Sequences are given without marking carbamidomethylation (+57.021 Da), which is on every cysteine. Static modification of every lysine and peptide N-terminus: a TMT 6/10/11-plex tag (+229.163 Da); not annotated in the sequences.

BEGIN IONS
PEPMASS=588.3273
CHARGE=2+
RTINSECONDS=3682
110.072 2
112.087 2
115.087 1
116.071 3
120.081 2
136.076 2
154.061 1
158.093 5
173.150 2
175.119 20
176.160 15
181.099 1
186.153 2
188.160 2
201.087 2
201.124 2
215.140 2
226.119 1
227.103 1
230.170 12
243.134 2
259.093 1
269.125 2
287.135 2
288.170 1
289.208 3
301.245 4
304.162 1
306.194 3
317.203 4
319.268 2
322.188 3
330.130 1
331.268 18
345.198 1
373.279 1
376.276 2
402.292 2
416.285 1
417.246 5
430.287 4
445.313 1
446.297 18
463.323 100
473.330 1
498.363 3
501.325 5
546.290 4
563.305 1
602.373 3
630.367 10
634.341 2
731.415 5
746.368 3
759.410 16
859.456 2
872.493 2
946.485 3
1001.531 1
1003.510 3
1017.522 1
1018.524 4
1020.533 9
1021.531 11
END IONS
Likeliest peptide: SLAEELER [high, 99%]
Modifications: only the fixed ones | Chemical formula: C47[13C]4H87N12[15N]O18 | Monoisotopic mass: 1174.6397 Da | Explained intensity: 32% | Bonds covered: 7 of 7 | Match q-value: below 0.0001 | From protein: ATP-dependent chromatin assembly factor large subunit (Acf, Q9V9T4) | Location: 278-285 | Neutral mass: 1174.640 Da | Residues the ladder does not order: none
Peak assignments:
112.087 immonium R-NH3
158.093 y1-NH3
175.119 y1
230.170 whole tag
287.135 y2-NH3
289.208 a1
304.162 y2
317.203 b1
330.130 int(AEE)
402.292 a2
417.246 y3
430.287 b2
473.330 a3
501.325 b3
546.290 y4
602.373 a4
630.367 b4
731.415 a5
746.368 y6
759.410 b5
859.456 y7
872.493 b6
1001.531 b7

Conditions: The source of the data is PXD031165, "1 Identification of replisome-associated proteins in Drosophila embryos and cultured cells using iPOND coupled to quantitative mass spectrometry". The sample derives from Drosophila melanogaster. Sample conditions: extract: iPOND streptavidin pull-down of EdU-labelled nascent chromatin; multiplexed conditions: EdU pulse and thymidine chase replicates. Enzyme: trypsin. Precursor fragmentation: HCD.